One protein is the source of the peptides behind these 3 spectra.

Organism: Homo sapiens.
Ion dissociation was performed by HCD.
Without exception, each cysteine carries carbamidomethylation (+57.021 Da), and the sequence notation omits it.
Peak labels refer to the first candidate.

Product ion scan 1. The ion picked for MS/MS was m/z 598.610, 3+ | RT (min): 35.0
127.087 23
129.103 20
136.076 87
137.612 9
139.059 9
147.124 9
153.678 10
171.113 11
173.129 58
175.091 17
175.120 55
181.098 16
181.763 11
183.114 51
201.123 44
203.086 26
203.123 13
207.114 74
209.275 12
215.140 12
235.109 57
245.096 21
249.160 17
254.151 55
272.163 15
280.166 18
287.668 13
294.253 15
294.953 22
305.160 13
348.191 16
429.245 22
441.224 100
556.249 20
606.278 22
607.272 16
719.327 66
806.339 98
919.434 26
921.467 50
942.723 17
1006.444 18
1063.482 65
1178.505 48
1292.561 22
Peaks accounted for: 175.12 [y1], 441.22 [y3], 556.25 [y4], 806.34 [y6], 919.43 [y7], 1006.44 [y8], 1063.48 [y9], 1178.51 [y10], 1292.56 [y11], 201.12 [b2], 272.16 [b3], 183.11 [b2-18], 254.15 [b3-18], 173.13 [a2], 175.09 [int(AM-28)], 203.09 [int(AM)], 136.08 [Y immonium]
Putative IDs:
* ISAMVNN(deam)GSLSYDHER (0.98)

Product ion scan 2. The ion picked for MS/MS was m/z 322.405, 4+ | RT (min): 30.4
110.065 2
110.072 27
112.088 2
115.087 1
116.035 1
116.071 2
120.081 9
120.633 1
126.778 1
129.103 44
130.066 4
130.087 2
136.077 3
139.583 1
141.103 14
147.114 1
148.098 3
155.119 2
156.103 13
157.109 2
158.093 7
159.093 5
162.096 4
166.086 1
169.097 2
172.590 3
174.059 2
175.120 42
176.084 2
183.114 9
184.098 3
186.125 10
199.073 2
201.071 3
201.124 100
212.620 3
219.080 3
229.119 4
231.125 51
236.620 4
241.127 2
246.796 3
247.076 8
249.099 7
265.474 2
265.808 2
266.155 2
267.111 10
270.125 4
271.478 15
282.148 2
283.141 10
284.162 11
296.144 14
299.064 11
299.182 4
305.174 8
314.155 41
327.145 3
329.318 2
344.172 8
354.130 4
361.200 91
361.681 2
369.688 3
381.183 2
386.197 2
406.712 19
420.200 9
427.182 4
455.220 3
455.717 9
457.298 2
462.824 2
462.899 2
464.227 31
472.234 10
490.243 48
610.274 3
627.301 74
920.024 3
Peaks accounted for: 175.12 [y1], 361.20 [y2], 490.24 [y3], 627.30 [y4], 314.16 [y4^2], 406.71 [y6^2], 271.48 [y6^3], 464.23 [y7^2], 247.08 [b2], 157.11 [y1-18], 158.09 [y1-17], 344.17 [y2-17], 172.59 [y2-17^2], 472.23 [y3-18], 236.62 [y3-18^2], 610.27 [y4-17], 369.69 [y5-17^2], 455.22 [y7-18^2], 455.72 [y7-17^2], 219.08 [a2], 186.13 [int(GK)], 201.12 [int(DI-28)], 229.12 [int(DI)], 249.10 [int(HE-18)], 267.11 [int(HE)], 110.07 [H immonium], 112.09 [R-17 immonium], 159.09 [W immonium]
Putative IDs:
* MDIDGKHEWR (0.99)

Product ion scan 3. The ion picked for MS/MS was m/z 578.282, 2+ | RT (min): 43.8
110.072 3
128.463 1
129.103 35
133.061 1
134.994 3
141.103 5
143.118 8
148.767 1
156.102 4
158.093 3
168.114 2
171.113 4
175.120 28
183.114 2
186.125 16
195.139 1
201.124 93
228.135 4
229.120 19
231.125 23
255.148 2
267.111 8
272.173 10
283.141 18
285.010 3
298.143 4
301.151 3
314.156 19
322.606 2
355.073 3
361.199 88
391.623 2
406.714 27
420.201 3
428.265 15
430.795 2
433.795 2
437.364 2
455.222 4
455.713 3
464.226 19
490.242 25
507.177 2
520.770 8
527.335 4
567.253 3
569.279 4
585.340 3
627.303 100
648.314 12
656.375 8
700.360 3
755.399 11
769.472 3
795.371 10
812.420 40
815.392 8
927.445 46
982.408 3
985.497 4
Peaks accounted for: 175.12 [y1], 361.20 [y2], 490.24 [y3], 627.30 [y4], 314.16 [y4^2], 755.40 [y5], 812.42 [y6], 406.71 [y6^2], 927.45 [y7], 464.23 [y7^2], 520.77 [y8^2], 229.12 [b2], 795.37 [b7], 158.09 [y1-17], 455.22 [y7-18^2], 455.71 [y7-17^2], 648.31 [b6-18], 201.12 [a2], 569.28 [prec-18^2], 186.13 [int(GK)], 267.11 [int(HE)], 301.15 [int(DGK)], 110.07 [H immonium]
Putative IDs:
* DIDGKHEWR (0.99)

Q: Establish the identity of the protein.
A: VIP36-like protein (LMAN2L, Q9H0V9).

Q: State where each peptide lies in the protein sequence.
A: ISAMVNNGSLSYDHER (175-190), MDIDGKHEWR (226-235), DIDGKHEWR (227-235).

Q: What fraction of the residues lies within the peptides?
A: Covered residues: 26/348 (7%).